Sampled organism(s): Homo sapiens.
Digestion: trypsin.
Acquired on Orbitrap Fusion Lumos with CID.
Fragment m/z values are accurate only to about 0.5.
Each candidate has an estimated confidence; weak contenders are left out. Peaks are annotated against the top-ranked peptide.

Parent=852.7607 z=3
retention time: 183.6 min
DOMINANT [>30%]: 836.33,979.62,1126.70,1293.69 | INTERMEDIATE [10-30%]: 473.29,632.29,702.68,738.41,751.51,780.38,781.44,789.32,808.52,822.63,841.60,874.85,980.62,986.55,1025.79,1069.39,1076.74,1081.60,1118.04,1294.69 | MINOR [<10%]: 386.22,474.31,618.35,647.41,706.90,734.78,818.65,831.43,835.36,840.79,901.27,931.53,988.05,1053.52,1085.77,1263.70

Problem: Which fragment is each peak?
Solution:
y6 808.52
y9 1081.60
y11 1293.69
y11++ 647.41
b5 751.51
b7 979.62
b8 1126.70
b9 1263.70
b9++ 632.29
b11++ 738.41
b14++ 874.85
b15++ 931.53
b16++ 988.05
b17++ 1053.52
b18++ 1118.04
y12-H2O++ 706.90
b12++ or y13++ 789.32
y11 isotope 1294.69

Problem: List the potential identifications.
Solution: (+229.16)-TVSYAVEFHPDTGDIIMEFR
Confidence in the match: firm
Other candidates: none close